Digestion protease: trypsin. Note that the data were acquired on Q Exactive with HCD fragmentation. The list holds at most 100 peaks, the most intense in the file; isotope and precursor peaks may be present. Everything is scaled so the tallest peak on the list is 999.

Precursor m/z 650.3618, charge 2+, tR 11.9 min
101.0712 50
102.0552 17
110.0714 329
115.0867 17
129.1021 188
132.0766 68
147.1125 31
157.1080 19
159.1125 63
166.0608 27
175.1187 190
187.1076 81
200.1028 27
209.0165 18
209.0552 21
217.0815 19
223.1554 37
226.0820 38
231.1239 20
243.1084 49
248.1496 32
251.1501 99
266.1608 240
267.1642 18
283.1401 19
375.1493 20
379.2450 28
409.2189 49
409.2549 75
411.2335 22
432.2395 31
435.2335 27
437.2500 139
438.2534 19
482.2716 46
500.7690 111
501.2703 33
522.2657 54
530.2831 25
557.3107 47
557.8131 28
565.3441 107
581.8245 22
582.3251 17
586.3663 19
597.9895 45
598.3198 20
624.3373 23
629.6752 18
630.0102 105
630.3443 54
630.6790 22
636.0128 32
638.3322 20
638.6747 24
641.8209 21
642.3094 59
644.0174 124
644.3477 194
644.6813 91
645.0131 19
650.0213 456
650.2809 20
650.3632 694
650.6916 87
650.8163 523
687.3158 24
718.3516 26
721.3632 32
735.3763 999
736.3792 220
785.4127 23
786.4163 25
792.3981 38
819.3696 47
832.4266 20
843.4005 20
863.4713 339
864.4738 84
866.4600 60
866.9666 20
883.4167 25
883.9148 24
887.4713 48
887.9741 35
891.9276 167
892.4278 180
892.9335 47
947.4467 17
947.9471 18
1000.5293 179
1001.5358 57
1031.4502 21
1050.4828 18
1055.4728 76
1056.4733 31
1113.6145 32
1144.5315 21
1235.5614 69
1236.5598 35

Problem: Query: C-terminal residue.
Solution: Arginine, written R.

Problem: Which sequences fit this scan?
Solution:
#1 SVIHKPFTQSR (99%)

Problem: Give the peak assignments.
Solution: 735.3763 y6, 650.3632 parent++, 863.4713 y7, 110.0714 imm H, 266.1608 internal HK, 736.3792 y6 isotope, 175.1187 y1, 1000.5293 y8, 437.2500 b4, 500.7690 y8++, 565.3441 b5, 251.1501 internal IH, 864.4738 y7 isotope, 187.1076 b2, 409.2549 a4, 159.1125 a2, 1001.5358 y8 isotope, 101.0712 imm Q, 557.3107 y9++, 223.1554 internal IH-CO, 501.2703 y8++ isotope, 1113.6145 y9, 432.2395 y7++, 379.2450 internal IHK, 557.8131 y9++ isotope, 718.3516 y6-NH3, 438.2534 b4 isotope, 157.1080 y1-H2O, 267.1642 internal HK isotope
Probable second peptide in the scan: RLPDAHSDYAR, 2+, precursor 650.82. Ions: 409.2189 y3, 482.2716 b4, 819.3696 y7, 892.4278 b8, 1031.4502 y9, 1144.5315 y10